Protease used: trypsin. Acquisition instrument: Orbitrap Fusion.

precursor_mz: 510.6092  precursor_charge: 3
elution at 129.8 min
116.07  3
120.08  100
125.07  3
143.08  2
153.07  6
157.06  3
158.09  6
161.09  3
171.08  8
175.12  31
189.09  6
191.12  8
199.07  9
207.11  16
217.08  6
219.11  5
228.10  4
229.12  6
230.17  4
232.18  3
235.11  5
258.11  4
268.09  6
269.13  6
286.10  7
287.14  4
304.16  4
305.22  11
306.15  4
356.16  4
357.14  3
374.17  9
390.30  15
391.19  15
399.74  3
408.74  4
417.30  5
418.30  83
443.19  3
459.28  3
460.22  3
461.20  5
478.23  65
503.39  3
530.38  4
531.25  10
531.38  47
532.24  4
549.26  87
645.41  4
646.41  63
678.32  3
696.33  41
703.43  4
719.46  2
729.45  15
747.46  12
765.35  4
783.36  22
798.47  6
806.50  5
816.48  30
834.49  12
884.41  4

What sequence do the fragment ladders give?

Precursor record: m/z 510.6092 | charge 3+ | neutral mass 1528.806 Da.

Reading from the C-terminal end, the y series starts at water plus a proton (19.018):
y1 175.12: +156.10 = R
y2 304.16: +129.04 = E
y3 391.19: +87.03 = S
y4 478.23: +87.04 = S
y5 549.26: +71.03 = A
y6 696.33: +147.07 = F
y7 783.36: +87.03 = S
y8 884.41: +101.05 = T
Between the last y ion and the whole peptide (MH+): 645.40 = a gap, not read here

b series, N-terminal residue first, counted from a proton (1.007):
b1 418.30: +417.29 = L/I with the terminal +304.21
b2 531.38: +113.08 = L/I
b3 646.41: +115.03 = D
b4 747.46: +101.05 = T
b5 834.49: +87.03 = S

The peptide comes out as [+304.2071]-LLDTSFASSER, calculated mass 1528.806 Da. The masses do not tell L from I, so that choice is not read from the ladders.

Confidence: 99%
Peak identities: imm(F) 120.08, y5 549.26, b1 418.30, y4 478.23, b3 646.41, b2 531.38, y6 696.33, y1 175.12, b5-H2O 816.48, y7 783.36, int. SF-CO 207.11, a1 390.30, b4-H2O 729.45, y3 391.19, b5 834.49, b4 747.46, whole tag 305.22, y5-H2O 531.25, y3-NH3 374.17, int. DT-H2O 199.07, int. TS-H2O 171.08, int. FA-CO 191.12, int. TS 189.09, y1-NH3 158.09, int. DT 217.08, int. LD 229.12, a5 806.50, y4-NH3 461.20, int. SF 235.11, int. FA 219.11, y7-H2O 765.35, y2-NH3 287.14, y5-NH3 532.24, int. SFA 306.15, y8 884.41, y2 304.16, y6-H2O 678.32, y4-H2O 460.22, int. TS-CO 161.09, a2 503.39, a4 719.46